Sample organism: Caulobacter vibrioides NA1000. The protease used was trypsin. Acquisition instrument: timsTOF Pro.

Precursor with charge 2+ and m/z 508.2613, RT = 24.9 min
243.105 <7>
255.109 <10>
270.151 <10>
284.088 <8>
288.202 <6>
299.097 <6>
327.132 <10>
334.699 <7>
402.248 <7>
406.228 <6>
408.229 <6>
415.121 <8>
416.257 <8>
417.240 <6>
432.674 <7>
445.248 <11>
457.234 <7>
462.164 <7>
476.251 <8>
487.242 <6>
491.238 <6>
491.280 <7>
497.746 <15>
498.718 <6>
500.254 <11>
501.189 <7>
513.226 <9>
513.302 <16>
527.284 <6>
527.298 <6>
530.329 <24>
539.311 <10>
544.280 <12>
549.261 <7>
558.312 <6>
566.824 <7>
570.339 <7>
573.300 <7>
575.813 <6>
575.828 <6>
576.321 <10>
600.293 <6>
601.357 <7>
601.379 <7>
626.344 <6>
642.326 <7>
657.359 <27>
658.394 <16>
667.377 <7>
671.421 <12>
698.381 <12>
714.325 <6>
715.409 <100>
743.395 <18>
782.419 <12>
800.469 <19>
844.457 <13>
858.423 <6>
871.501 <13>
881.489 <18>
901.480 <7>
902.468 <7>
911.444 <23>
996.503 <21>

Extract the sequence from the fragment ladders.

With a charge of 2+, the precursor at m/z 508.2613 amounts to 1014.508 Da as a neutral molecule.

Reading from the C-terminal end, the y series starts at water plus a proton (19.018):
y2 288.202: +269.184 = a gap (could be L/I + R, in either order)
y3 417.240: +129.038 = E
y4 530.329: +113.089 = L/I
y5 601.357: +71.028 = A
y6 658.394: +57.037 = G
y7 715.409: +57.015 = G
y8 844.457: +129.048 = E
y9 901.480: +57.023 = G
Beyond the last y ion, up to the whole peptide (MH+): 114.04 = N

Putting the steps together: NGEGGALE<269.184>. This is not a full sequence. L = Leu or Ile.

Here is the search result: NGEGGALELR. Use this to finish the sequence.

Gap 269.184 -> LR (269.185)
The whole peptide comes to 1014.509 Da, against 1014.508 measured.

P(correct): 99%
Interpreted peaks: 715.409 -> y7, 530.329 -> y4, 658.394 -> y6, 513.302 -> y4-NH3, 844.457 -> y8, 698.381 -> y7-NH3, 284.088 -> b3-NH3, 901.480 -> y9, 601.357 -> y5, 417.240 -> y3, 288.202 -> y2